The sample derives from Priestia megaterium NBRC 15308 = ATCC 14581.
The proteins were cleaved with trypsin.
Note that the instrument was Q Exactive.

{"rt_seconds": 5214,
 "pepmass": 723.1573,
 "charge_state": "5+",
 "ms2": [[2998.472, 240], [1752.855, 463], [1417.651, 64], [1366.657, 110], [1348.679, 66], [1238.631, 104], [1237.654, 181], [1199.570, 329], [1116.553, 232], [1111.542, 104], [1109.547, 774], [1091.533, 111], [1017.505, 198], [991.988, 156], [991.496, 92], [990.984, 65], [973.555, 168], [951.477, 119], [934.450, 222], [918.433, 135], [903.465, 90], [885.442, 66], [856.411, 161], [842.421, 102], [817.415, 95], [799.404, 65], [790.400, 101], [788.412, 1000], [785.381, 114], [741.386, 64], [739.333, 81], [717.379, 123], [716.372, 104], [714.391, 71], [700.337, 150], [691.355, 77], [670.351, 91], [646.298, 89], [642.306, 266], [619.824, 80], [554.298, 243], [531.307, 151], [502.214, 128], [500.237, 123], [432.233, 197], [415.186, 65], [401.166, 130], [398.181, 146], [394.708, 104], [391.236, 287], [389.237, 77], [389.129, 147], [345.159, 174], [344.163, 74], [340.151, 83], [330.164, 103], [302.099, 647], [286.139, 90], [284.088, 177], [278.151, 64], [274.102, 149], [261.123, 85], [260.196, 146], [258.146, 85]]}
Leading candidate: TLDGEVVERAPYTAELDASDIEKGTYPHYMLK
P(correct): 90%
Other candidates: none
Mods: none
Elemental formula: C160H247N39O54S
Explained intensity: 55%
Bonds covered: 13 of 31
Source protein: Glutamine--fructose-6-phosphate aminotransferase [isomerizing] (glmS, A0A0B6ABH9)
Organism: Priestia megaterium
Peaks accounted for:
260.20 → y2
274.10 → DAS internal
284.09 → DGE-H2O internal
286.14 → LDG internal
302.10 → DGE internal
330.16 → b3
389.13 → DASD internal
391.24 → y3
394.71 → y6²⁺
398.18 → YPH internal
401.17 → DGEV internal
554.30 → y4
642.31 → PHYML internal
691.36 → y5
788.41 → y6
934.45 → y16²⁺
951.48 → y7
990.98 → y17²⁺
1091.53 → y9-H2O
1109.55 → y9
1237.65 → y10
1348.68 → y11-H2O
1366.66 → y11
1752.86 → y15